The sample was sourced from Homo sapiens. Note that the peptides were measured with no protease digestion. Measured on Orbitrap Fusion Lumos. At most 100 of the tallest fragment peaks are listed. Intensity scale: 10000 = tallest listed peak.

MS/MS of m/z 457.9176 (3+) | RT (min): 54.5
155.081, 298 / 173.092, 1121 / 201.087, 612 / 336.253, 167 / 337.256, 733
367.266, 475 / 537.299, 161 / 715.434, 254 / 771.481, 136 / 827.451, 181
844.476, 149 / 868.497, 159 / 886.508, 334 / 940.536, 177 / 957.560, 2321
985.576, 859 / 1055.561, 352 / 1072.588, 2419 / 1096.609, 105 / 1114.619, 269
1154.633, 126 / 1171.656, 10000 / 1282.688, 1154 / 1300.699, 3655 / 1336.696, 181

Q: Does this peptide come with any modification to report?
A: Negative.

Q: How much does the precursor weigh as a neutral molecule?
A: 1370.731 Da, where the mass equals 3 times (m/z − 1.00728).

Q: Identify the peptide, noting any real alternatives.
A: AEVDLERVRVW (99%)

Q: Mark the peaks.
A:
m/z 1171.656: y9
m/z 1300.699: y10
m/z 1072.588: y8
m/z 957.560: y7
m/z 1282.688: y10-H2O
m/z 173.092: a2
m/z 201.087: b2
m/z 1055.561: y8-NH3
m/z 715.434: y5
m/z 827.451: y6-NH3
m/z 940.536: y7-NH3
m/z 844.476: y6
m/z 1154.633: y9-NH3

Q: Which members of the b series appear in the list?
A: b2.

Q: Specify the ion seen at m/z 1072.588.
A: The peak at m/z 1072.588 is the ion y8, which here means the last 8 residues (DLERVRVW), charge 1+.

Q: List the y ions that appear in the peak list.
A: y5, y6, y7, y8, y9 and y10.